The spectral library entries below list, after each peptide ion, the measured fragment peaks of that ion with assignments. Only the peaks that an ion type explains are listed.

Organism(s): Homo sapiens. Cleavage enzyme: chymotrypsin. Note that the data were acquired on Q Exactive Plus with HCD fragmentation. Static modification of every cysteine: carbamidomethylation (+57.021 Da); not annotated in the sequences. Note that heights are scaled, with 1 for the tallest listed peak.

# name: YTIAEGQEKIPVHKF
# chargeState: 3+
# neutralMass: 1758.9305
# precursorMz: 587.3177
m/z         Intensität  Zuordnung
101.071     0.05        imm(Q)
102.055     0.04        imm(E)
110.072     0.20        imm(H)
120.081     0.10        imm(F)
136.076     1.00        imm(Y)
157.133     0.06        int IA-28
166.086     0.05        y1
173.092     0.04        int AE-28
185.128     0.07        int IA
187.144     0.13        int TI-28
201.087     0.04        int AE
215.139     0.07        int TI
237.123     0.56        a2
247.107     0.15        b2-18
265.118     0.27        b2
266.161     0.14        int HK
294.181     0.22        y2
334.187     0.04        int PVH
360.192     0.08        b3-18
431.239     0.14        y3
462.282     0.14        int PVHK
591.833     0.07        y10^2
627.362     0.29        y5
647.844     0.03        y11-17^2
656.359     0.10        y11^2
691.873     0.29        y12^2
740.439     0.07        y6
748.417     0.29        y13^2
798.941     0.11        y14^2
868.536     0.04        y7
997.577     0.04        y8
1182.665    0.05        y10
$$$$
Assignment confidence: 99%

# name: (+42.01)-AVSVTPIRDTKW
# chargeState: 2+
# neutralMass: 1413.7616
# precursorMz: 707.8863
m/z         Intensität  Zuordnung
159.092     0.08        imm(W)
159.113     0.08        int VS-28
169.097     0.06        int VS-18
173.129     0.04        int VT-28
187.107     0.14        int VS
201.123     0.15        int VT
205.097     0.12        y1
213.123     0.50        b2
230.149     0.11        int TK
282.144     1.00        b3-18
288.155     0.16        int SVT
300.155     0.41        b3
333.192     0.10        y2
381.212     0.53        b4-18
387.224     0.06        int VSVT
399.224     0.14        b4
434.239     0.14        y3
458.255     0.11        y7^2
482.263     0.05        b5-18
500.270     0.21        b5
508.779     0.16        y8^2
558.308     0.05        y9^2
601.830     0.18        y10^2
651.363     0.10        y11^2
698.881     0.10        precursor-18^2
705.366     0.06        y5
711.413     0.35        int PIRDTK
915.502     0.97        y7
981.534     0.26        b9
1016.550    0.86        y8
1082.579    0.11        b10
1115.617    0.24        y9
1202.649    0.39        y10
1210.677    0.13        b11
$$$$
Assignment confidence: 99%